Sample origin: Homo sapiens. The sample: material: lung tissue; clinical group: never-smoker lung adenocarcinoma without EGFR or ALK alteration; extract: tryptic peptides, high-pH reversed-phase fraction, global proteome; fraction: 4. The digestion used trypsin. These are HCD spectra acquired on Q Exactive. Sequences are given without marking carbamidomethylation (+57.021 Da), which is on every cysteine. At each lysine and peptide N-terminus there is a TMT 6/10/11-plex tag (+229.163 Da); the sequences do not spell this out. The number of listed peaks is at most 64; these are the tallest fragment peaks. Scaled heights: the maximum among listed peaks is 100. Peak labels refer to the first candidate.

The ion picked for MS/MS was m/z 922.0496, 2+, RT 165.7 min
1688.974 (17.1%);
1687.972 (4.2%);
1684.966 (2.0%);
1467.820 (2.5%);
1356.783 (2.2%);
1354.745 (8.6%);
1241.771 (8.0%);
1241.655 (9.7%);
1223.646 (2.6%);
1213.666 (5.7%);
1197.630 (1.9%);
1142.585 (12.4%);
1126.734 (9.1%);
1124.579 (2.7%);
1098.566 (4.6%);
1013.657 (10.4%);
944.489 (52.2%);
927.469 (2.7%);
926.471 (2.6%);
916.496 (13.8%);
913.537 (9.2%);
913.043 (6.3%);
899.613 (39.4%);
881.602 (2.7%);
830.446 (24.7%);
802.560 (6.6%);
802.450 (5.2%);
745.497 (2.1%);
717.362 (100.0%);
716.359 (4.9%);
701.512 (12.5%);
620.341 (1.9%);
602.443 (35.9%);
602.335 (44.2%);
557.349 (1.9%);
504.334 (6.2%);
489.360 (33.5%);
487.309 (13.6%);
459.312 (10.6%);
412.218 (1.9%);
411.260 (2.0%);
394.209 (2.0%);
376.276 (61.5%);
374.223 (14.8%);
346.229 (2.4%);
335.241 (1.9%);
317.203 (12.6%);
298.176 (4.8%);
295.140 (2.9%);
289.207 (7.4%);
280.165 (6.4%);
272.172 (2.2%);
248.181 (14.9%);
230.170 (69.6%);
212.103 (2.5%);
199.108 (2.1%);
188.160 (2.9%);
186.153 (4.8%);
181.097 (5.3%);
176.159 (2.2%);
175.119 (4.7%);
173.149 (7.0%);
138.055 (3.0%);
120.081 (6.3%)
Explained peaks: 376.276: y1 +K, 489.360: y2 +L, 602.443: y3 +L, 701.512: y4 +V, 802.560: y5 +T, 899.613: y6 +P, 1013.657: y7 +N, 1126.734: y8 +I, 1241.771: y9 +D, 1356.783: y10 +D, 317.203: b1 +S, 374.223: b2 +G, 487.309: b3 +L, 602.335: b4 +D, 717.362: b5 +D, 830.446: b6 +I, 944.489: b7 +N, 1142.585: b9 +PT, 1241.655: b10 +V, 1354.745: b11 +L, 1467.820: b12 +L, 881.602: y6-H2O, 926.471: b7-H2O, 927.469: b7-NH3, 1124.579: b9-H2O, 1223.646: b10-H2O, 289.207: a1, 346.229: a2, 459.312: a3, 802.450: a6, 916.496: a7, 1213.666: a10, 913.043: precursor-H2O²⁺, 913.537: precursor-NH3²⁺, 181.097: int(PT-H2O), 199.108: int(PT), 212.103: int(NP), 280.165: int(PTV-H2O), 298.176: int(PTV), 411.260: int(PTVL), 412.218: int(NPTV), 230.170: intact tag
Best hit: SGLDDINPTVLLK (99%)
Modified residues: only the fixed ones
Precursor mass error: -1.2 ppm
Matched intensity: 87%
Source protein: Prostaglandin G/H synthase 2 (PTGS2, P35354)
Protein's organism: Homo sapiens